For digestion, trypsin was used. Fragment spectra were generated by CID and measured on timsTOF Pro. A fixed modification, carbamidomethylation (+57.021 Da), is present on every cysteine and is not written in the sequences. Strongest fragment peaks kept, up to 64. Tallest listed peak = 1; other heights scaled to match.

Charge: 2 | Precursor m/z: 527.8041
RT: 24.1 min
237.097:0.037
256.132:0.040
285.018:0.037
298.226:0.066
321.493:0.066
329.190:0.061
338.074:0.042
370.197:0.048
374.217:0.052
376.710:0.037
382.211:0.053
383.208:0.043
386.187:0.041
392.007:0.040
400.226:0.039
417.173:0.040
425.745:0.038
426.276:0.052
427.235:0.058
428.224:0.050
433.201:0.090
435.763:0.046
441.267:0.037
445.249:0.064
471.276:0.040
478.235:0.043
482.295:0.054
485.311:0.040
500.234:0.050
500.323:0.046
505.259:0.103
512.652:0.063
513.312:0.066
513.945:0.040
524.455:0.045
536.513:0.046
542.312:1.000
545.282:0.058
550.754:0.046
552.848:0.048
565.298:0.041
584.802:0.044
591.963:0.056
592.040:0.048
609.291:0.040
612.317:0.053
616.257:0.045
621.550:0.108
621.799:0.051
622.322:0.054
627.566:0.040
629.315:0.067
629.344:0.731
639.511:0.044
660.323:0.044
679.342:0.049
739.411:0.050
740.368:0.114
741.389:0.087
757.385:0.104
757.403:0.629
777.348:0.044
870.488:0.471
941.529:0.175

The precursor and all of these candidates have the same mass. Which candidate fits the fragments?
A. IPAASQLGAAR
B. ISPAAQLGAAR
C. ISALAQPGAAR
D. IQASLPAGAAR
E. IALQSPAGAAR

The answer is E. The number of matched b and y ions is 2 for A, 2 for B, 3 for C, 6 for D and 8 for E.

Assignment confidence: firm
Fragment assignments: 374.217 -> y4, 542.312 -> y6, 629.344 -> y7, 757.403 -> y8, 870.488 -> y9, 941.529 -> y10, 426.276 -> b4, 513.312 -> b5, 428.224 -> y5-NH3, 612.317 -> y7-NH3, 740.368 -> y8-NH3, 370.197 -> y8-H2O^2, 427.235 -> y9-NH3^2, 485.311 -> a5, 256.132 -> int SPA, 400.226 -> int ALQS